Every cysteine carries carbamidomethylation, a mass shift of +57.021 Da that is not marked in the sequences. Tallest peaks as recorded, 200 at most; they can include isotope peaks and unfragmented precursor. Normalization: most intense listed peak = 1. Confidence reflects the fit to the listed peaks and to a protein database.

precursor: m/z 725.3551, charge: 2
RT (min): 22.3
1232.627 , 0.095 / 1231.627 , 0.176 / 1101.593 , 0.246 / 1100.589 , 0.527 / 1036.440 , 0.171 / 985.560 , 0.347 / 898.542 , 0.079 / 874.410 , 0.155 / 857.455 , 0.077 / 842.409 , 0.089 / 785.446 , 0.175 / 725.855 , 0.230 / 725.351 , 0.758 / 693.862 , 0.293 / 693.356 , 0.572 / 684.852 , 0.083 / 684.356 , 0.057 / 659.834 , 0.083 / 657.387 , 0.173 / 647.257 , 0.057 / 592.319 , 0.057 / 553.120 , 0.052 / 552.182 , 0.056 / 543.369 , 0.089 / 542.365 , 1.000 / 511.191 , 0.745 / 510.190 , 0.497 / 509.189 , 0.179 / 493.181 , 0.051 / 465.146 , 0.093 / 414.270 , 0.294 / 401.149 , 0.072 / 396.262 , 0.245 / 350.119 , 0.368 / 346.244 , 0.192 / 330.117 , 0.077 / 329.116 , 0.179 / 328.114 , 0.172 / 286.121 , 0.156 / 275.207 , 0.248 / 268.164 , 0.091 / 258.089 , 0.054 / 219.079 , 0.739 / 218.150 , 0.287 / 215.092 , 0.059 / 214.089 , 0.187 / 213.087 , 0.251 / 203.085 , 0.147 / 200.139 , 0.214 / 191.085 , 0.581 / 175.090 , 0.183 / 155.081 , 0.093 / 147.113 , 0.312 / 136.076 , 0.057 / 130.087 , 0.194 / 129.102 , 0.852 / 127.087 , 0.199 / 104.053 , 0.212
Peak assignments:
* 104.05 = M immonium
* 129.10 = y1-H2O
* 130.09 = y1-NH3
* 147.11 = y1
* 155.08 = b2-CH4SO
* 175.09 = internal AM-CO
* 191.09 = a2
* 200.14 = internal AK
* 203.09 = internal AM
* 213.09 = internal DP
* 219.08 = b2
* 268.16 = internal PVA
* 275.21 = y2
* 286.12 = b3-CH4SO
* 346.24 = y3
* 350.12 = b3
* 396.26 = internal PVAK
* 401.15 = b4-CH4SO
* 465.15 = b4
* 542.37 = y5
* 543.37 = y5 iso1
* 552.18 = b5
* 647.26 = b6-H2O
* 657.39 = y6
* 693.36 = precursor-CH4SO 2+
* 693.86 = precursor-CH4SO 2+ iso1
* 725.35 = precursor 2+
* 725.86 = precursor 2+ iso1
* 785.45 = y7
* 898.54 = y8
* 985.56 = y9
* 1100.59 = y10
* 1101.59 = y10 iso1
* 1231.63 = y11
* 1232.63 = y11 iso1
Best match: M[Oxidation]AMDSLQDPVAKK
Chance of being right: 85%
Not ruled out: MAM[Oxidation]DSLQDPVAKK (prob. 15%)
Monoisotopic mass: 1448.7003 Da | Precursor error: -3.2 ppm | From protein: Soluble lytic murein transglycosylase SdpA (sdpA, A0A0H3C7P1) | Location: 76-88 | Organism: Caulobacter vibrioides | Observed mass: 1448.696 Da | Order taken from the database: M1-A2, P9-V10

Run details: Sampled organism(s): Caulobacter vibrioides. Digestion protease: trypsin. Tandem mass spectra were obtained on Q Exactive Plus by means of HCD fragmentation.